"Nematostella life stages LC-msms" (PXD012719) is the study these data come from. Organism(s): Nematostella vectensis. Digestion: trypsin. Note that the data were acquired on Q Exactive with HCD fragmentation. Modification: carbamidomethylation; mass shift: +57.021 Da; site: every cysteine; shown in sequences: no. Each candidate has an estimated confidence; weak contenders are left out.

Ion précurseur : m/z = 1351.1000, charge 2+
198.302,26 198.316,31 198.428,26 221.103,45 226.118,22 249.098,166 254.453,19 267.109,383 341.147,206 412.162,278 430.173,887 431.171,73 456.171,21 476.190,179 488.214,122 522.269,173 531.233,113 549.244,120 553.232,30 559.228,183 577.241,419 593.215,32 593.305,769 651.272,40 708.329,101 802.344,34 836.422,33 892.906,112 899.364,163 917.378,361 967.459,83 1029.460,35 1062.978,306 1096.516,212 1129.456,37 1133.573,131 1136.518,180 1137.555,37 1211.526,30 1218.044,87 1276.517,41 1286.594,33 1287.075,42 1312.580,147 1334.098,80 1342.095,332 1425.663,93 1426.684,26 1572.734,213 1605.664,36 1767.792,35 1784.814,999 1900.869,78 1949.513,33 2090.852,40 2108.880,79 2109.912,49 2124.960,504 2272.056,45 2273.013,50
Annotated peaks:
internal PQ	226.118
b2-H2O	249.098
b2	267.109
internal PQD	341.147
b3-H2O	412.162
b3	430.173
internal QDPD	456.171
internal FPQD	488.214
y4	522.269
a4	549.244
b4-H2O	559.228
b4	577.241
y5	593.305
y6	708.329
b6	802.344
y7	836.422
y15(2+)	892.906
b7-H2O	899.364
b7	917.378
y8	967.459
y18(2+)	1062.978
y9	1096.516
b9	1129.456
y19(2+)	1136.518
y10	1211.526
y20(2+)	1218.044
b10	1276.517
y21(2+)	1286.594
y11	1312.580
parent-H2O(2+)	1342.095
y12	1425.663
y13	1572.734
b13	1605.664
y15-NH3	1767.792
y15	1784.814
b17-H2O	2090.852
b17	2108.880
y18	2124.960
y19	2272.056
Best candidate: EHYFPQDPDFITDEMKDAPSYR (confidence 99%)
Elemental formula: C121H169N29O40S; Monoisotopic mass: 2700.1802 Da; Precursor error: +1.9 ppm; Bond coverage: 16 of 21; Neutral mass: 2700.185 Da; Residues the ladder does not order: P5-Q6, P8-D9, P19-R22